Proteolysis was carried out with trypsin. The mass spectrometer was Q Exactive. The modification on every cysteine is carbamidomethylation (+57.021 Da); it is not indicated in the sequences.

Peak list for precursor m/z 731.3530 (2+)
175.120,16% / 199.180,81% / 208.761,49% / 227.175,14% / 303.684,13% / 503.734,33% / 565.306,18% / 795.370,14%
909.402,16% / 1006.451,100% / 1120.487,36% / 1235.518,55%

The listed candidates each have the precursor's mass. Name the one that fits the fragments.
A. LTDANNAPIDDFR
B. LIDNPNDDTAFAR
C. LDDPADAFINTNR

B. Ion matches (b and y): 1 for A, 9 for B and 1 for C.

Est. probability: 99%
Peak labels: y1 (175.120), a2 (199.180), b2 (227.175), y9++ (503.734), y5 (565.306), y7 (795.370), y8 (909.402), y9 (1006.451), y10 (1120.487), y11 (1235.518)